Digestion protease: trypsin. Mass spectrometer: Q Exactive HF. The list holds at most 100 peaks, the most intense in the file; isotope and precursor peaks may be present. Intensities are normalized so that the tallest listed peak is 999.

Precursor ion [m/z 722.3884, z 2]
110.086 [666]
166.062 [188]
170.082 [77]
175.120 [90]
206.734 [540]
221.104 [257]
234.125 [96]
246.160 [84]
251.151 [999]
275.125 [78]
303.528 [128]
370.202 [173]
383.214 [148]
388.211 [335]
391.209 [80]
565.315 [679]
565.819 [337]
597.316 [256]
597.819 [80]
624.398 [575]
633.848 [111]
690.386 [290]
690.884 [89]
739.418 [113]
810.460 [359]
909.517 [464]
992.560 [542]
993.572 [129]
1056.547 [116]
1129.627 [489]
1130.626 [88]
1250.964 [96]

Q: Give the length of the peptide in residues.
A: It has 12 residues.

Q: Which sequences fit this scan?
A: LHHM[Oxidation]VADKIHAR (prob. 99%)

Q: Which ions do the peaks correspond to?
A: 175.120: y1, 246.160: y2, 251.151: b2, 275.125: int HH, 370.202: b3-H2O, 383.214: y3, 388.211: b3, 565.315: y10-CH4SO++, 565.819: y10-CH4SO++ iso1, 597.316: y10++, 597.819: y10++ iso1, 624.398: y5, 690.386: prec-CH4SO++, 690.884: prec-CH4SO++ iso1, 739.418: y6, 810.460: y7, 909.517: y8, 992.560: y9-CH4SO, 993.572: y9-CH4SO iso1, 1056.547: y9, 1129.627: y10-CH4SO, 1130.626: y10-CH4SO iso1

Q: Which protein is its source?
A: DNA-directed RNA polymerase subunit beta (PF1564, Q8U0M3), residues 991 to 1002.

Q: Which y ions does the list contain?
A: y1, y2, y3, y5, y6, y7, y8, y9 and y10.

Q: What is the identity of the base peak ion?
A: m/z 251.151 is labelled b2, which refers to the first 2 residues (LH), charge 1+.

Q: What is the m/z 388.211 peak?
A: m/z 388.211 is assigned as b3, that is, the first 3 residues (LHH), charge 1+.